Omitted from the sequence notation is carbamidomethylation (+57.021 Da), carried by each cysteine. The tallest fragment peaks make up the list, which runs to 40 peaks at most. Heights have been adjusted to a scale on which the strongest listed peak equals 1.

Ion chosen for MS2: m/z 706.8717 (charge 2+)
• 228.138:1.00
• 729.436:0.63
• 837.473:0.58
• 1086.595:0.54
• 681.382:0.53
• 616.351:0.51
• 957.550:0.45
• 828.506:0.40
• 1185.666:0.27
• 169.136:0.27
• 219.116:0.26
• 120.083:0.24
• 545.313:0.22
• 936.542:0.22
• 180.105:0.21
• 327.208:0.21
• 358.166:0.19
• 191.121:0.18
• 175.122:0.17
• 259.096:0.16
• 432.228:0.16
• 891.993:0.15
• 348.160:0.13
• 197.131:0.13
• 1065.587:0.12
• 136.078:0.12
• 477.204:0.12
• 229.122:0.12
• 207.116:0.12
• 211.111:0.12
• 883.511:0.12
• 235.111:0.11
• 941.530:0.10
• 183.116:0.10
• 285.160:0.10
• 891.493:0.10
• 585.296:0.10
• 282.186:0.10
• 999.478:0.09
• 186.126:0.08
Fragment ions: 175.122 -> y(1) +R, 681.382 -> y(5), 837.473 -> y(7) +GV, 936.542 -> y(8) +V, 1065.587 -> y(9) +E, 219.116 -> b(2) +FA, 348.160 -> b(3) +E, 477.204 -> b(4) +E, 191.121 -> a(2), 358.166 -> int(EEV), 120.083 -> imm(F), 136.078 -> imm(Y)
Potential peptides: {"FAEEVGVPFVYR": 0.99}
Modified residues: none
Chemical formula: C68H97N15O18
Monoisotopic mass: 1411.7136 Da
Share of listed intensity explained: 30%
Measured neutral mass: 1411.729 Da
Stretches of unproven order: F1-A2, G6-V7, P8-Y11
Looks chimeric with: LNVEEVIALQER/2 at m/z 706.90, with 228.138 -> b(2), 327.208 -> b(3), 432.228 -> y(3), 545.313 -> y(4), 585.296 -> b(5), 616.351 -> y(5), 729.436 -> y(6), 828.506 -> y(7), 957.550 -> y(8), 1086.595 -> y(9), 1185.666 -> y(10)

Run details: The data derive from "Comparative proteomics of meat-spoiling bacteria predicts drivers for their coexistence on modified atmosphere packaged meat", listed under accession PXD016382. Digestion: trypsin. Note that the data were acquired on Q Exactive HF-X with HCD fragmentation.